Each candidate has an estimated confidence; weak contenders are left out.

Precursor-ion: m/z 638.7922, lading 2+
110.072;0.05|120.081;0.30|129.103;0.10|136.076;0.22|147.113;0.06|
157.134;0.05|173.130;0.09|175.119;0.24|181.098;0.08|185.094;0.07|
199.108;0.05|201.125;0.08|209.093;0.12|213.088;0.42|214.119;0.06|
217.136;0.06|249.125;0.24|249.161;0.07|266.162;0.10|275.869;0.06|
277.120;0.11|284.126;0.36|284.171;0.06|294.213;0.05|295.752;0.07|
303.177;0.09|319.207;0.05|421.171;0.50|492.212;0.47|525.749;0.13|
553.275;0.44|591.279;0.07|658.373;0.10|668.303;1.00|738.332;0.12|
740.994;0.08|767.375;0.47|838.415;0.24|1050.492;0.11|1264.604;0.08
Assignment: EPPDAVDSYQR
Conf.: good
Modifications: none
Calculated mass: 1275.5731 Da
Precursor mass error: -2.6 ppm
Share of listed intensity explained: 70%
Precursor neutral mass: 1275.570 Da
Ion assignments:
- 175.119: y1 +R
- 303.177: y2 +Q
- 553.275: y4 +SY
- 668.303: y5 +D
- 767.375: y6 +V
- 838.415: y7 +A
- 1050.492: y9 +PD
- 525.749: y9²⁺
- 209.093: b2-H2O
- 421.171: b4-H2O
- 492.212: b5-H2O
- 591.279: b6-H2O
- 199.108: a2
- 185.094: internal PD-CO
- 213.088: internal PD
- 284.126: internal PDA
- 136.076: imm Y

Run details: The analysed material came from Homo sapiens. Fragmentation: HCD.